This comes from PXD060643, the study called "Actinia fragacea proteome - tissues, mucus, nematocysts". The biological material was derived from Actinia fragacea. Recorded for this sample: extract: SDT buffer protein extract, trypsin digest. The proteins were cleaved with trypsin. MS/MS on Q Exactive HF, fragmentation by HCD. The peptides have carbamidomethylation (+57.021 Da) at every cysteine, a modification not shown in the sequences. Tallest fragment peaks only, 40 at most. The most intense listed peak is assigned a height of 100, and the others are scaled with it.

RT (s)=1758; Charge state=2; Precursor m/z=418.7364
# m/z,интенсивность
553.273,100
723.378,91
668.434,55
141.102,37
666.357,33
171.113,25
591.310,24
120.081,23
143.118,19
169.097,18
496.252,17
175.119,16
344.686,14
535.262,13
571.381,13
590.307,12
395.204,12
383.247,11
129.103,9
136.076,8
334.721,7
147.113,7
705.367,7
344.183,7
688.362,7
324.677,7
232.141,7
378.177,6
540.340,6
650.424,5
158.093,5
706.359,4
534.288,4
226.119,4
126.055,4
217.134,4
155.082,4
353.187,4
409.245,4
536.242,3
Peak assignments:
mz,ion
136.076,imm. Y
143.118,a2+
158.093,y1-NH3+
171.113,b2+
175.119,y1+
232.141,y2+
324.677,y6-H2O++
353.187,y7-H2O++
378.177,y3-NH3+
395.204,y3+
496.252,y4+
535.262,y5-H2O+
536.242,y5-NH3+
553.273,y5+
666.357,y6+
705.367,y7-H2O+
706.359,y7-NH3+
723.378,y7+
Top candidate: LGLGTYGR (confidence 99%)
Mods: none
Molecular formula: C37H61N11O11
Theoretical neutral mass: 835.4552 Da
Precursor error: +3.6 ppm
Explained intensity: 58%
Bonds covered: 7 of 7
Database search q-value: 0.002
Observed mass: 835.458 Da
Stretches of unproven order: none